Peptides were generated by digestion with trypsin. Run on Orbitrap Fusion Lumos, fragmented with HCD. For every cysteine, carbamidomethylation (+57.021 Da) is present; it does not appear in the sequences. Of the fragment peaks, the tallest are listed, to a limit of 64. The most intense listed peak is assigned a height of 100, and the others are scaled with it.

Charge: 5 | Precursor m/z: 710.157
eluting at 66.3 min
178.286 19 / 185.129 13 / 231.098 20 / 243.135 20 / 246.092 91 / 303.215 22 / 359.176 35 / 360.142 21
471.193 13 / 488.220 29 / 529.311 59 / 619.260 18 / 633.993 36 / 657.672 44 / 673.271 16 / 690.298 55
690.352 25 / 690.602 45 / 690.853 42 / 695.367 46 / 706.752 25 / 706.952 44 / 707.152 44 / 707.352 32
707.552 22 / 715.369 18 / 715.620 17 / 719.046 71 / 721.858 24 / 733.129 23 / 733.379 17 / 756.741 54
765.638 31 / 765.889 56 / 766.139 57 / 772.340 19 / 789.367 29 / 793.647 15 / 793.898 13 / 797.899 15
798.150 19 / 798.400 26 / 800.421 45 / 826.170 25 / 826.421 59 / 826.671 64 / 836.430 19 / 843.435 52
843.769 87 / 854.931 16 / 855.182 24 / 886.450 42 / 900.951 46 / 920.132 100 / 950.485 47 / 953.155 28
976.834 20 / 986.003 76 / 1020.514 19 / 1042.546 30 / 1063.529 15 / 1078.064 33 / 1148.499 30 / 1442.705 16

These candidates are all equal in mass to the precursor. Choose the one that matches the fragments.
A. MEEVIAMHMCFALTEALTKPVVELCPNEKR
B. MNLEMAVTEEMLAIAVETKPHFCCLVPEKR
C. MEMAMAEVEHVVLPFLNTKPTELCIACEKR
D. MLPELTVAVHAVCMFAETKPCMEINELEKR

MNLEMAVTEEMLAIAVETKPHFCCLVPEKR, candidate B. In terms of matched b and y ions, the counts are 2 for A, 30 for B, 2 for C and 1 for D.

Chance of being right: 99%
Ions assigned:
303.215	y2
529.311	y4
1442.705	y11
721.858	y11(2+)
836.430	y13(2+)
900.951	y14(2+)
950.485	y15(2+)
633.993	y15(3+)
986.003	y16(2+)
657.672	y16(3+)
1042.546	y17(2+)
695.367	y17(3+)
1078.064	y18(2+)
719.046	y18(3+)
756.741	y19(3+)
800.421	y20(3+)
843.435	y21(3+)
886.450	y22(3+)
920.132	y23(3+)
953.155	y24(3+)
976.834	y25(3+)
1020.514	y26(3+)
1063.529	y27(3+)
246.092	b2
359.176	b3
488.220	b4
619.260	b5
690.298	b6
789.367	b7
1148.499	b10
471.193	b4-NH3
673.271	b6-NH3
772.340	b7-NH3
706.752	precursor-NH3(5+)
185.129	internal-LA
231.098	internal-TE
243.135	internal-LE
360.142	internal-TEE
706.952	precursor-NH3(5+) iso1
707.152	precursor-NH3(5+) iso2
707.352	precursor-NH3(5+) iso3
843.769	y21(3+) iso1